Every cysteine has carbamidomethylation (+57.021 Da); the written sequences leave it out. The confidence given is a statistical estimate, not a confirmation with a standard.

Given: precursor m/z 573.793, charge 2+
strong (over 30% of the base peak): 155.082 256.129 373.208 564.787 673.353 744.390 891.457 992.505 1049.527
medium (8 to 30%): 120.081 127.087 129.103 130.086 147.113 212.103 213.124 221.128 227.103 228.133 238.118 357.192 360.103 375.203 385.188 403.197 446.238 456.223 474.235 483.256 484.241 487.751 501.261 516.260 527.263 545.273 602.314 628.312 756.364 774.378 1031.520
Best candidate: PGTFAATQPEK
Match confidence: secure
Chemical formula: C51H79N13O17
Intensity explained: 91%
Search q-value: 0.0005
Source protein: DNA, SC102 (AO090102000599, Q2U9Z9)
Residues: 276-286
Organism: Aspergillus oryzae
Peak identities: y1 147.113, y3 373.208, y5 602.314, y6 673.353, y7 744.390, y8 891.457, y9 992.505, y10 1049.527, b2 155.082, b3 256.129, b4 403.197, b5 474.235, b6 545.273, b8 774.378, y1-H2O 129.103, y1-NH3 130.086, y4-H2O 483.256, y4-NH3 484.241, y9-H2O(2+) 487.751, y10-H2O 1031.520, y10-H2O(2+) 516.260, b3-H2O 238.118, b4-H2O 385.188, b5-H2O 456.223, b6-H2O 527.263, b7-H2O 628.312, b8-H2O 756.364, a2 127.087, a3 228.133, a4 375.203, a5 446.238, precursor-H2O(2+) 564.787, int(PE) 227.103, imm F 120.081

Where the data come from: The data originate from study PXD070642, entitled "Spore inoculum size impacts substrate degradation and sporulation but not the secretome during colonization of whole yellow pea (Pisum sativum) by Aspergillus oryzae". Species in the dataset: Lathyrus oleraceus and Aspergillus oryzae RIB40. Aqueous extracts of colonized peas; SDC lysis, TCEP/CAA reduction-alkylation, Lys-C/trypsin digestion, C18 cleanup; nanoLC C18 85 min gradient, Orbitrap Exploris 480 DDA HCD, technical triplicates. Sample conditions: material: aqueous extract of colonized pea; time: 7 days; medium: whole yellow pea (solid-state fermentation). Protease for the digest: trypsin. The mass spectrometer was Orbitrap Exploris 480.